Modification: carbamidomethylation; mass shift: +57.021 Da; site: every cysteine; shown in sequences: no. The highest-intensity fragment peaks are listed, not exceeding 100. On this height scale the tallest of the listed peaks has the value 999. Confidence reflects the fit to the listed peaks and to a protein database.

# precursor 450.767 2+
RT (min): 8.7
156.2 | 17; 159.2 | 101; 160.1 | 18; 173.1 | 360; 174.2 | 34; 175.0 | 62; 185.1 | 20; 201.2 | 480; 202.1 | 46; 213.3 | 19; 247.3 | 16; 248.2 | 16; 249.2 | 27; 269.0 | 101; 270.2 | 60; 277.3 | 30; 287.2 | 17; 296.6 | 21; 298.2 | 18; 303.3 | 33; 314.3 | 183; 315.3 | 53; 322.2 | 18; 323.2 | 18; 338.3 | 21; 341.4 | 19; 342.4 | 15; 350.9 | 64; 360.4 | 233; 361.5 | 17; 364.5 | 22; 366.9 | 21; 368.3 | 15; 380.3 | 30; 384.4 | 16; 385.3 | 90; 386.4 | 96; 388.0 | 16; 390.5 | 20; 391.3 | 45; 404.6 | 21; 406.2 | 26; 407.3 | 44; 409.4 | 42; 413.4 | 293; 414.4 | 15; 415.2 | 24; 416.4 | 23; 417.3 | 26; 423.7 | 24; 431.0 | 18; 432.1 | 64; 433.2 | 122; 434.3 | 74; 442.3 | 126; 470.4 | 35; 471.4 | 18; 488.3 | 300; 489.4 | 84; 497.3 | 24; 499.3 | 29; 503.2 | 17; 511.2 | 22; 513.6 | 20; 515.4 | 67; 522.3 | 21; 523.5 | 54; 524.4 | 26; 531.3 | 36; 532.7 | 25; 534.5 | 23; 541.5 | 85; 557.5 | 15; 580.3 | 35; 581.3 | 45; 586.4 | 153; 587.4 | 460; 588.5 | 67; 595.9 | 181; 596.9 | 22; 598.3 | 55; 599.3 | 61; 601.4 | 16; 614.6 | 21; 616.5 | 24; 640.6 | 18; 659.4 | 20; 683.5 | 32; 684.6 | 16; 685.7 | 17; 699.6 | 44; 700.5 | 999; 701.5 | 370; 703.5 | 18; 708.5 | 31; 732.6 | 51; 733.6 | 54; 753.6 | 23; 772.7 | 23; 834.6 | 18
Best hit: TVLVQGQR
Certainty: 99%
Chemical formula: C38H69N13O12; Theoretical neutral mass: 899.5189 Da; Matched intensity: 57%; Bond coverage: 5 of 7; Protein match: Large ribosomal subunit protein eL18 (RpL18, Q5UAS1); Location: 136-143; Species: Bombyx mori
Fragment assignments: 173.1 -> a2, 201.2 -> b2, 303.3 -> y2, 314.3 -> b3, 360.4 -> y3, 361.5 -> y3 13C, 413.4 -> b4, 414.4 -> b4 13C, 488.3 -> y4, 489.4 -> y4 13C, 541.5 -> b5, 587.4 -> y5, 588.5 -> y5 13C, 598.3 -> b6, 683.5 -> y6-NH3, 684.6 -> y6-NH3 13C, 700.5 -> y6, 701.5 -> y6 13C, 708.5 -> b7-H2O

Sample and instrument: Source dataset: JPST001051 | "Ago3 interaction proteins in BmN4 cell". The sample was taken from Bombyx mori. Sample details: strain: BmN4; material: cell lysate; extract: anti-Ago3 immunoprecipitate. Proteins were digested with trypsin. Fragmentation by CID; spectra measured on LTQ Orbitrap Velos. Expect fragment mass errors of up to 0.5 m/z.